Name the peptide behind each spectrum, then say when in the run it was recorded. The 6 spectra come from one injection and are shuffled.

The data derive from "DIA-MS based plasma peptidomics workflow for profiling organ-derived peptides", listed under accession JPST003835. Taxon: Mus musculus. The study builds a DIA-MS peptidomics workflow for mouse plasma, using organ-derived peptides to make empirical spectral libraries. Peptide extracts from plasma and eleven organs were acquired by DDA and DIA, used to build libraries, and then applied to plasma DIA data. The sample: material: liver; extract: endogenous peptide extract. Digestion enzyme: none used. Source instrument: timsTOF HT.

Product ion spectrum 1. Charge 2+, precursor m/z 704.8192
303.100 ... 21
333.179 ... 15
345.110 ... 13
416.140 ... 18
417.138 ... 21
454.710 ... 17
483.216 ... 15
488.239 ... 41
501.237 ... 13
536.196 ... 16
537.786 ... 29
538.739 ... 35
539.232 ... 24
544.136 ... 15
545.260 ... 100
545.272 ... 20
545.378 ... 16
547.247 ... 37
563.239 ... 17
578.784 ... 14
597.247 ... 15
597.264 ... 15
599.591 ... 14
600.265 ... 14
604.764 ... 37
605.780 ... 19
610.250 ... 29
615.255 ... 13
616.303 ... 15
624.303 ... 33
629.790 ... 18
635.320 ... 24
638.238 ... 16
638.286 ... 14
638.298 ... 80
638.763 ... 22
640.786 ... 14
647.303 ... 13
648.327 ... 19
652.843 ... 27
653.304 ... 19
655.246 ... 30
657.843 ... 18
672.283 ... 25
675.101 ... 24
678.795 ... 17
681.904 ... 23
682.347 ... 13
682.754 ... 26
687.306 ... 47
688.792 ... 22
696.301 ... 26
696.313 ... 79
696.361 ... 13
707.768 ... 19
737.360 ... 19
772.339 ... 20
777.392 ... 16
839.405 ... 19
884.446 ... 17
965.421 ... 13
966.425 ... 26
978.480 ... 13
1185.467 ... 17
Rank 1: SIDQGHVTHNWD - near certain
Peak labels: [(545.260, "b(10)++"), (638.298, "b(11)++"), (488.239, "b(9)++"), (547.247, "y(9)++"), (604.764, "y(10)++"), (538.739, "y(9)-NH3++"), (655.246, "y(5)-NH3"), (696.301, "precursor-NH3++"), (672.283, "y(5)"), (417.138, "y(3)-NH3"), (737.360, "b(7)"), (629.790, "b(11)-NH3++"), (454.710, "y(7)++"), (483.216, "y(8)++"), (638.286, "b(6)"), (965.421, "y(8)"), (501.237, "b(5)")]
RT (min): 11.9

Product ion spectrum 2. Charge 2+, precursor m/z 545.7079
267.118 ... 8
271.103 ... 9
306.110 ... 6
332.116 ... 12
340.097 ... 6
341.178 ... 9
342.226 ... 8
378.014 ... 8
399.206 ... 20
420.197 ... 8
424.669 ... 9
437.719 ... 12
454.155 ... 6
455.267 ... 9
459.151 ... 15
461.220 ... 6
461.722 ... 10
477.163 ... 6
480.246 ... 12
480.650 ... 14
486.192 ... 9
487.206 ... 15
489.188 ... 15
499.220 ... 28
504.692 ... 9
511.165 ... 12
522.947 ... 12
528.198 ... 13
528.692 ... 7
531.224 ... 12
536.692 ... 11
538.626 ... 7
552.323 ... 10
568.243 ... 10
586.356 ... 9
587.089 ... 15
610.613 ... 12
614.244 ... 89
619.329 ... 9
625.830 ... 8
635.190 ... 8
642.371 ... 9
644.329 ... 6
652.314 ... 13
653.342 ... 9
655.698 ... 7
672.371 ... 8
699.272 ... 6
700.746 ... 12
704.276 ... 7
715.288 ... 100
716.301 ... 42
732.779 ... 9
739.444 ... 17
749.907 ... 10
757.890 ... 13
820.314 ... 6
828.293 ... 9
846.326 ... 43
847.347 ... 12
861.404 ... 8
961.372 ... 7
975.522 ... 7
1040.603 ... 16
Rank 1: EDMTDDLDH - near certain
Peak labels: [(715.288, "y(6)"), (614.244, "y(5)"), (846.326, "y(7)"), (499.220, "y(4)"), (459.151, "b(4)-H2O"), (536.692, "precursor-H2O++"), (271.103, "y(2)"), (961.372, "y(8)"), (820.314, "b(7)"), (477.163, "b(4)")]
RT (min): 12.2

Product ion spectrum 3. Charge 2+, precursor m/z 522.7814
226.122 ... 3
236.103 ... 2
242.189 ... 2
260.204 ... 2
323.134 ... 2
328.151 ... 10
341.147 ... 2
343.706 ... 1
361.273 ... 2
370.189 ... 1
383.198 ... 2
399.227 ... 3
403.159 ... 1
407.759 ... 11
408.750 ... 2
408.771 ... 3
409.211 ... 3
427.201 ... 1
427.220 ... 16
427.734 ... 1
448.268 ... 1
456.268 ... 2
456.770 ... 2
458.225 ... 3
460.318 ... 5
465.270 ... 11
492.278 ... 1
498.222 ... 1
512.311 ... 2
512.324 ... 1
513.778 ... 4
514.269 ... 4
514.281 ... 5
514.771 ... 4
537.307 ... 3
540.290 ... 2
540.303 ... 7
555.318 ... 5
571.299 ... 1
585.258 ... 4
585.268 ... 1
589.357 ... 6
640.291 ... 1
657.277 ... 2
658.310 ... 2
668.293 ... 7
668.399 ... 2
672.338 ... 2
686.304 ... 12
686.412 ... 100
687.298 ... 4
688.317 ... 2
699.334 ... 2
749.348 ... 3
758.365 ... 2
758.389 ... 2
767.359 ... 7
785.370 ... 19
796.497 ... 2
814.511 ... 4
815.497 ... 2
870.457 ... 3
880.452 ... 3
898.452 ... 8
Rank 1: DDKPETVIK - near certain
Peak labels: [(686.412, "y(6)"), (785.370, "b(7)"), (427.220, "int PETV"), (686.304, "b(6)"), (465.270, "y(8)++"), (407.759, "y(7)++"), (328.151, "int PET"), (898.452, "b(8)"), (540.303, "int PETVI"), (767.359, "b(7)-H2O"), (668.293, "b(6)-H2O"), (589.357, "y(5)"), (460.318, "y(4)"), (514.281, "precursor-H2O++ isotope"), (513.778, "precursor-H2O++"), (814.511, "y(7)"), (585.258, "b(5)"), (514.771, "precursor-NH3++ isotope"), (514.269, "precursor-NH3++"), (880.452, "b(8)-H2O"), (870.457, "a(8)"), (668.399, "y(6)-H2O"), (658.310, "a(6)"), (456.770, "y(8)-H2O++ isotope"), (456.268, "y(8)-H2O++"), (341.147, "b(3)-H2O"), (242.189, "y(2)-H2O"), (796.497, "y(7)-H2O"), (343.706, "y(6)++")]
RT (min): 9.6

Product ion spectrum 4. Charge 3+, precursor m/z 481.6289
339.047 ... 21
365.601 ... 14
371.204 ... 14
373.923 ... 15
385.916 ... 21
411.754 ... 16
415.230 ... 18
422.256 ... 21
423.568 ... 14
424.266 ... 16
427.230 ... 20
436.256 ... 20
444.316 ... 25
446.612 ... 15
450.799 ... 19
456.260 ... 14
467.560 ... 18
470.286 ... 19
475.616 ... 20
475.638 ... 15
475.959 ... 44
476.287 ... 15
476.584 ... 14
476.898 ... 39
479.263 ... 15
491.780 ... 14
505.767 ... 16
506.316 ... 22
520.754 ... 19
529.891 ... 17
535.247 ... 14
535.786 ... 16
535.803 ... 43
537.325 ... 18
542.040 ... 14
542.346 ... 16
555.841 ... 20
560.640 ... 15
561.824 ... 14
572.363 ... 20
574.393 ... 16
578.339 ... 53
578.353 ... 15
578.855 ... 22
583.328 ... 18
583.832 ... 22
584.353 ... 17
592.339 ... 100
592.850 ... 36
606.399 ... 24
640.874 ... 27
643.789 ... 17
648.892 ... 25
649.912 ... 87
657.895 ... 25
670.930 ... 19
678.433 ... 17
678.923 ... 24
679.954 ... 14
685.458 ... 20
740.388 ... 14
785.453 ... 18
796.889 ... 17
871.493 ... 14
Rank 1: SGSLREKLQAILK - near certain
Peak labels: [(592.339, "b(11)++"), (649.912, "y(11)++"), (475.959, "precursor-NH3+++"), (535.803, "b(10)++"), (648.892, "b(12)++"), (444.316, "y(4)"), (606.399, "y(10)++"), (583.832, "b(11)-NH3++"), (685.458, "y(6)"), (475.616, "precursor-H2O+++"), (436.256, "b(8)++"), (583.328, "b(11)-H2O++"), (678.433, "y(12)++"), (871.493, "b(8)"), (371.204, "b(7)-NH3++")]
RT (min): 28.0

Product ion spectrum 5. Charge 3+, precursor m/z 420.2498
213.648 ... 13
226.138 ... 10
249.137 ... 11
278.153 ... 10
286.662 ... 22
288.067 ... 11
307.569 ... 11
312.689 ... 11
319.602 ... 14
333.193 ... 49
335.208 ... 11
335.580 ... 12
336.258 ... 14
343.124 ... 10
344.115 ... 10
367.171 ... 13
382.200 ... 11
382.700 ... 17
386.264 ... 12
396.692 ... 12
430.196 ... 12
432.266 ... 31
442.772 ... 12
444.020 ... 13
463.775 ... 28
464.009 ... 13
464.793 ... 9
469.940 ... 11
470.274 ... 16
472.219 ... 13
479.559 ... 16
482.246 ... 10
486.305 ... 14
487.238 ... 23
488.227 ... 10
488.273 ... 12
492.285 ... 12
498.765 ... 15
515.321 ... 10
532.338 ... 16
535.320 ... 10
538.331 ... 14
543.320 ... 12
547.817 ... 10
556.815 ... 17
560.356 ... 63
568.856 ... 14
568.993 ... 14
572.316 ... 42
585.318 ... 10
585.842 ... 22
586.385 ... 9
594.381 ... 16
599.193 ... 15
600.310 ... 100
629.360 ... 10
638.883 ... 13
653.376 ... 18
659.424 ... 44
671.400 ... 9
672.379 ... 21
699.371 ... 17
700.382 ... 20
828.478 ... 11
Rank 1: ASRDGIVKVWK - near certain
Peak labels: [(600.310, "b(6)"), (560.356, "y(4)"), (333.193, "y(2)"), (659.424, "y(5)"), (572.316, "a(6)"), (432.266, "y(3)"), (463.775, "b(9)++"), (556.815, "b(10)++")]
RT (min): 15.1

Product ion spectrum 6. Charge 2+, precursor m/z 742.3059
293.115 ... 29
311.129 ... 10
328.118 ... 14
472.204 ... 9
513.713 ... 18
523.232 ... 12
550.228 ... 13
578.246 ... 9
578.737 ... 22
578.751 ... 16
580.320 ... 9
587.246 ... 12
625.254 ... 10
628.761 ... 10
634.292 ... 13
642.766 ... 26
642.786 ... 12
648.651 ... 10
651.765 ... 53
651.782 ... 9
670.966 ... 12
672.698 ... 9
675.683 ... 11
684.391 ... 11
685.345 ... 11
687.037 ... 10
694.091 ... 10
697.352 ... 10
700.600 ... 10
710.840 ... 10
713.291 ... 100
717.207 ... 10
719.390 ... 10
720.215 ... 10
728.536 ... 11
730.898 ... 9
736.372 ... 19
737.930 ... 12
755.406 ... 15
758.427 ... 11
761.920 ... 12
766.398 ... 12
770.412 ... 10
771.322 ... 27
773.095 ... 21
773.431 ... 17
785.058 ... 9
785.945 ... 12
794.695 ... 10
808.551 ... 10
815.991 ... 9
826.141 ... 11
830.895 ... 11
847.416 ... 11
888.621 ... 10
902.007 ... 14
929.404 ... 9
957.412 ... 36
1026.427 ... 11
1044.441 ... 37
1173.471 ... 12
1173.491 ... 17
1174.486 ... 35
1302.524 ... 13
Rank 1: ADHPEYPFSEEY - near certain
Peak labels: [(713.291, "b(6)"), (651.765, "b(11)++"), (1044.441, "b(9)"), (957.412, "b(8)"), (293.115, "y(2)-H2O"), (771.322, "y(6)"), (642.766, "b(11)-H2O++"), (513.713, "b(9)-H2O++"), (1173.491, "b(10)"), (550.228, "b(5)"), (634.292, "int PEYPF"), (1302.524, "b(11)"), (587.246, "b(10)++"), (1026.427, "b(9)-H2O"), (311.129, "y(2)"), (578.246, "b(10)-H2O++")]
RT (min): 26.2